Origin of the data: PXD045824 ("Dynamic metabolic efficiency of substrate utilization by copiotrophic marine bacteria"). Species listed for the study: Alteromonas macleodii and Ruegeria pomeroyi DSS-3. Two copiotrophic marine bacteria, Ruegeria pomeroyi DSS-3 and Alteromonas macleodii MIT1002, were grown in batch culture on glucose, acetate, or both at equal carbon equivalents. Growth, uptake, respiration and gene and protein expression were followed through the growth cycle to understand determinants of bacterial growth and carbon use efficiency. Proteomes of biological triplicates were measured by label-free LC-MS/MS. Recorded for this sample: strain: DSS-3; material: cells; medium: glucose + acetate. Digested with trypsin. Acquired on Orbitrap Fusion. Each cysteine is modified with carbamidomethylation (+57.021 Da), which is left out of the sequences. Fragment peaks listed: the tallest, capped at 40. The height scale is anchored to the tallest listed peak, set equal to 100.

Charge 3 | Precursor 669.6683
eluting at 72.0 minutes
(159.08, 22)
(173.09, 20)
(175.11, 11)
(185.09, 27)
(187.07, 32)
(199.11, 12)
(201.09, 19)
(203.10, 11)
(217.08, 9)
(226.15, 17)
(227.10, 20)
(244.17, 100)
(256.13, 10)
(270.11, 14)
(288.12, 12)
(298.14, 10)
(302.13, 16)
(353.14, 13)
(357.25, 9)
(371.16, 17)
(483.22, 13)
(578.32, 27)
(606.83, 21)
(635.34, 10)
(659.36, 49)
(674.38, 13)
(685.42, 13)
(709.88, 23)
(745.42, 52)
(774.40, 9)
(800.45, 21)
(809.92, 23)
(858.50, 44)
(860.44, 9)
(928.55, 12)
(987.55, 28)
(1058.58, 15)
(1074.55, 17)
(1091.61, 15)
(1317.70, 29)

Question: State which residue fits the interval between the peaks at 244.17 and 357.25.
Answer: Subtraction gives 113.08, which matches the residue mass of leucine or isoleucine (L/I) (113.08).

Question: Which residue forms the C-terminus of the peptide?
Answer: K (lysine).

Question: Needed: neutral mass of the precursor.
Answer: 2005.983 Da. Working: subtract the proton mass 1.00728 from the m/z, then multiply by 3.

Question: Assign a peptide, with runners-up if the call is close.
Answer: {"ADTTAETPEYKDTLNLPK": 0.99}

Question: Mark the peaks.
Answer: 159.08 is a(2) | 173.09 is internal TA | 175.11 is internal TT-CO | 185.09 is internal TT-H2O | 187.07 is b(2) | 199.11 is internal TP | 201.09 is internal AE | 203.10 is internal TT | 217.08 is internal DT | 226.15 is y(2)-H2O | 227.10 is internal PE | 244.17 is y(2) | 270.11 is b(3)-H2O | 288.12 is b(3) | 302.13 is internal TAE | 357.25 is y(3) | 371.16 is b(4)-H2O | 659.36 is y(11)^2+ | 685.42 is y(6) | 709.88 is y(12)^2+ | 774.40 is y(13)^2+ | 800.45 is y(7) | 809.92 is y(14)^2+ | 860.44 is y(15)^2+ | 928.55 is y(8) | 1091.61 is y(9) | 1317.70 is y(11)

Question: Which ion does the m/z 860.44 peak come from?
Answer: m/z 860.44, ion y(15)^2+, the last 15 residues (TAETPEYKDTLNLPK), charge 2+.